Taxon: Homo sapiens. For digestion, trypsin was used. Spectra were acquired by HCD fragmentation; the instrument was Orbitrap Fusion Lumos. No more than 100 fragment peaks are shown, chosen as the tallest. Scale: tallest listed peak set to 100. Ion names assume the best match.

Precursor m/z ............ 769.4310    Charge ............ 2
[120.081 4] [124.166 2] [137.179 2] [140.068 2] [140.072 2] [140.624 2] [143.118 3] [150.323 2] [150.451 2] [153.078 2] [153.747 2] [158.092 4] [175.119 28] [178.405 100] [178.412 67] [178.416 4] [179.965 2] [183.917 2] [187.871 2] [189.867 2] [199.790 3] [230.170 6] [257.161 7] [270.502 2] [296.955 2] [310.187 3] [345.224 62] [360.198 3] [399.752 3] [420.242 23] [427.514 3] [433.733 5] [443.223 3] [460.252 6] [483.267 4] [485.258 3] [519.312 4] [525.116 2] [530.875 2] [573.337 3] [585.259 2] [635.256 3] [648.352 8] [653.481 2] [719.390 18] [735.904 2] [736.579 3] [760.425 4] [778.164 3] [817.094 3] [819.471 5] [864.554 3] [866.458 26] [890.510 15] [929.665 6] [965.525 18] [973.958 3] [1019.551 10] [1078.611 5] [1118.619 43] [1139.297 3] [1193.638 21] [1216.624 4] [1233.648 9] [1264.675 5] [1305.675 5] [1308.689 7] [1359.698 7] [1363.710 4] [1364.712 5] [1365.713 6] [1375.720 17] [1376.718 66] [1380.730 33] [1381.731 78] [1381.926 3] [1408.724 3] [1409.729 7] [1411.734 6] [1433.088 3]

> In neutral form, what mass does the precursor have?
1536.847 Da [(m/z − 1.00728) × 2].

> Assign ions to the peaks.
y1 175.119; y3 345.224; y4 460.252; y5 573.337; y7 819.471; y8 890.510; y9 1019.551; y10 1118.619; b1 420.242; b2 519.312; b3 648.352; b4 719.390; b5 866.458; b6 965.525; b7 1078.611; b8 1193.638; b9 1264.675; y1-NH3 158.092; y2-NH3 257.161; y4-NH3 443.223; precursor-H2O 2+ 760.425; imm F 120.081

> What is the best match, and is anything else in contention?
[TMTpro]-DVEAFVIDAVR, 99%

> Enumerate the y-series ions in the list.
y1, y3, y4, y5, y7, y8, y9 and y10.

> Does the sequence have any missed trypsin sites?
No missed cleavages.

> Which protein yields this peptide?
Eukaryotic translation initiation factor 3 subunit M (EIF3M, Q7L2H7), residues 307 to 317.